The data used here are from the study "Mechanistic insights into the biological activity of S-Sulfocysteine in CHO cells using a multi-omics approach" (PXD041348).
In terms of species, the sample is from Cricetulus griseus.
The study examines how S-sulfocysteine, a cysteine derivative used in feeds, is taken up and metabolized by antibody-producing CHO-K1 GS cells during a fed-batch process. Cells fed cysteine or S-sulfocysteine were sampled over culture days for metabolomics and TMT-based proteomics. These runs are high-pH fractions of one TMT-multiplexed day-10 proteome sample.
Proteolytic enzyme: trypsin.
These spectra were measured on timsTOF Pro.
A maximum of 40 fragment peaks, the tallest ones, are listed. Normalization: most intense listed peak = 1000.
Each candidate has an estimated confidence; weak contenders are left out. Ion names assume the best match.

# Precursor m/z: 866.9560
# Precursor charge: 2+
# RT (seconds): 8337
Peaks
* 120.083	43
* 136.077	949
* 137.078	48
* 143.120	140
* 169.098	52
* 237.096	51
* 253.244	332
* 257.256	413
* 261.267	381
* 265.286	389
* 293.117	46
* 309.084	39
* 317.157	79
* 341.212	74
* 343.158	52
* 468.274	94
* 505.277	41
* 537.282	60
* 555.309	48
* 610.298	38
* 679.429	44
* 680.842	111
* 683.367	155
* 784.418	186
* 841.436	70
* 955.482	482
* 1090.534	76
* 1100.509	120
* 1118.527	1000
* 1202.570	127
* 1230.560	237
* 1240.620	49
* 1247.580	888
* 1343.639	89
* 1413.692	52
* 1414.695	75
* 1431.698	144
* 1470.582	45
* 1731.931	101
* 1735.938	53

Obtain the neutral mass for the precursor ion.
First m/z − 1.00728, then × 2: 1731.897 Da.

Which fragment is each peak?
b(7) 1118.527
Imm-Y 136.077
b(8) 1247.580
b(6) 955.482
b(8)-NH3 1230.560
b(4) 784.418
b(3) 683.367
b(10) 1431.698
b(1) 468.274
b(9)-NH3 1343.639
b(10)-NH3 1414.695
b(5) 841.436
b(10)-H2O 1413.692
b(2) 555.309

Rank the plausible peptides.
(+304.21)-YSQTGNYELAVAL - 99%

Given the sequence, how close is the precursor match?
That is an error of -1.7 ppm, since the calculated m/z is 866.9575.